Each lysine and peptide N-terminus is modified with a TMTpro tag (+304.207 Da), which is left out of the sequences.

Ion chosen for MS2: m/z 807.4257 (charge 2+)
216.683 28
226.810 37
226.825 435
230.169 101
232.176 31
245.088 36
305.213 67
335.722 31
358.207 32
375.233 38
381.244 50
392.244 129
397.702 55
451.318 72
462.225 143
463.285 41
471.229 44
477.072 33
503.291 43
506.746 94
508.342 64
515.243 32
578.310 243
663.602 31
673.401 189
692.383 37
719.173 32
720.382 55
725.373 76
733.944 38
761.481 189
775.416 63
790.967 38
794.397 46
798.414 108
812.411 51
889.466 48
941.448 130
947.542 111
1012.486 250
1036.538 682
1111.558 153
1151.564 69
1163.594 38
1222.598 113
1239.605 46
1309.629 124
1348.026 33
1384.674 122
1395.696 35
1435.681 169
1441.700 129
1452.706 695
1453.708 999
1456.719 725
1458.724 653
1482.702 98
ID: SADFSEAVQTVR
Probability correct: 0.99
Mods: only the fixed ones | Elemental formula: C63[13C]7H113N17[15N]2O24 | Monoisotopic mass: 1612.8381 Da | Intensity explained: 31% | Backbone bonds with an ion: 9 of 11 | Protein: Major outer membrane protein (Bd0427, Q6MQN4) | Species: Bdellovibrio bacteriovorus
Annotation:
mz,ion
305.213,whole tag
358.207,y3-NH3+
375.233,y3+
392.244,b1+
463.285,b2+
503.291,y4+
578.310,b3+
673.401,y6+
725.373,b4+
794.397,b5-H2O+
798.414,precursor-H2O++
812.411,b5+
889.466,y8+
941.448,b6+
1012.486,b7+
1036.538,y9+
1111.558,b8+
1151.564,y10+
1222.598,y11+
1239.605,b9+

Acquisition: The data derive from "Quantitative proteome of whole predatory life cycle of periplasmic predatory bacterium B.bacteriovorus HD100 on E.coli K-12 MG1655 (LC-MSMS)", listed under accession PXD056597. The sample under study is from Bdellovibrio bacteriovorus HD100. Sample conditions: strain: HD100 and K-12 MG1655; material: cell pellet; genotype: wild type; medium: Ca/HEPES buffer. Peptides were produced with trypsin as the protease. The measurements were made on Orbitrap Fusion Lumos.